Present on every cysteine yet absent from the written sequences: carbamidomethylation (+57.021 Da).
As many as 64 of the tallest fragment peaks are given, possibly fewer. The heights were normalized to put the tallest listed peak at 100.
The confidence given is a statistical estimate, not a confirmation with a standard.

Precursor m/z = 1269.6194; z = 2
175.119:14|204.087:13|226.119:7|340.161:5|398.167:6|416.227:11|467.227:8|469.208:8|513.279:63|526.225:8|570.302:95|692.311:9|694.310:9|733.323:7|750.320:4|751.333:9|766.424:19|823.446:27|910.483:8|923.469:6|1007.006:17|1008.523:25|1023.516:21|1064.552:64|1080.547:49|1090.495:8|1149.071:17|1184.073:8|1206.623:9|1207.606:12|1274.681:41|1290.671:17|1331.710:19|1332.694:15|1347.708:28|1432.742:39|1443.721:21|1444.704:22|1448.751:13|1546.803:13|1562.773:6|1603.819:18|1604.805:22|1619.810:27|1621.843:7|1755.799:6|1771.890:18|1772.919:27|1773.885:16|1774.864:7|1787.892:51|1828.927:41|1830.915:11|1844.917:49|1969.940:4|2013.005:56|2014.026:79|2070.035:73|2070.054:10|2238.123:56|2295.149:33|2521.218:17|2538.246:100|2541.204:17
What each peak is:
- 175.12: y1
- 416.23: y4
- 513.28: y5
- 570.30: y6
- 766.42: y8
- 823.45: y9
- 910.48: y10
- 1023.52: y11
- 1080.55: y12
- 1290.67: y14
- 1347.71: y15
- 1448.75: y16
- 1562.77: y17
- 1619.81: y18
- 1787.89: y20
- 1844.92: y21
- 2013.01: y23
- 1007.01: y23(2+)
- 2070.04: y24
- 2238.12: y26
- 2295.15: y27
- 398.17: b5
- 469.21: b6
- 526.23: b7
- 694.31: b9
- 751.33: b10
- 1090.50: b14
- 733.32: b10-18
- 1755.80: b22-17
- 2538.25: prec
- 226.12: AGP internal
- 340.16: PAGN internal
Potential peptides:
#1 GDAGPAGPAGPAGNTGPLGP[Oxidation]SGPVGPP[Oxidation]GAR	more likely than not
Neutral mass: 2537.224 Da

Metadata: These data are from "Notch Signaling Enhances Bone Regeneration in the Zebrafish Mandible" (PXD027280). The sample derives from Danio rerio. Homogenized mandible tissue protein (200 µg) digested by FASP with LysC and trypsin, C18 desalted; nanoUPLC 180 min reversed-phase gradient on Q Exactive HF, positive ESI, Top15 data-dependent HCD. The sample: material: regenerating mandible tissue. Proteolysis was carried out with trypsin. Data were collected on Q Exactive HF. Fragment m/z values are singly charged equivalents where a charge could be assigned, and as recorded otherwise.